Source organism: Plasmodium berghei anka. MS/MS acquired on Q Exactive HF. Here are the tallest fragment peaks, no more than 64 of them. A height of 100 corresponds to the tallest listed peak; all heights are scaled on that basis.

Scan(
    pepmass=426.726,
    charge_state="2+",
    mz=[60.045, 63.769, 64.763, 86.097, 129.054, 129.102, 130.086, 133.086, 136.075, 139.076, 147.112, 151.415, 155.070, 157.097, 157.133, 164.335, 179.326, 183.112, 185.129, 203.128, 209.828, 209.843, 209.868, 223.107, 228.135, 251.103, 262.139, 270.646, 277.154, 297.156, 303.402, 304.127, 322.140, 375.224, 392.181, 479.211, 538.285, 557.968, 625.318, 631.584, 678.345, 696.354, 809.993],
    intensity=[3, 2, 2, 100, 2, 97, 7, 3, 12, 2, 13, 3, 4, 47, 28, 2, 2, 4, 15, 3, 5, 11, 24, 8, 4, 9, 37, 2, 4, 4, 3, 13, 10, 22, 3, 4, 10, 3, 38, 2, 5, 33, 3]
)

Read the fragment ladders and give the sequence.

Precursor: m/z 426.726; charge: 2+; neutral mass: 851.437 Da.

y series | from C-terminus | start H2O + H+ (19.018):
y1 147.112: +128.094 = K
y2 262.139: +115.027 = maybe D
y3 375.224: +113.085 = L/I
y4 538.285: +163.061 = Y
y5 625.318: +87.033 = S
The last y ion falls 227.13 short of MH+, which corresponds to a mass that would fit A + R, or L/I + N, or Q + V

Partial sequence: [227.13 Da]SYL[115.027 Da]K. L = Leu or Ile.

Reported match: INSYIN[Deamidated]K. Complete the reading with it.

Gap 227.13 -> IN (227.127)
Gap 115.027 -> N[Deamidated] (115.027)
Whole peptide: calculated 851.439 Da, measured 851.437.

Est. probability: 99%
Marked peaks: 86.097 -> immonium L/I | 129.102 -> y1-H2O+ | 625.318 -> y5+ | 262.139 -> y2+ | 375.224 -> y3+ | 147.112 -> y1+ | 136.075 -> immonium Y | 538.285 -> y4+ | 251.103 -> internal SY | 223.107 -> internal SY-CO | 130.086 -> y1-NH3+ | 277.154 -> internal YI | 479.211 -> internal SYIN[Deamidated] | 297.156 -> b3-H2O+ | 228.135 -> b2+ | 392.181 -> internal YIN[Deamidated] | 60.045 -> immonium S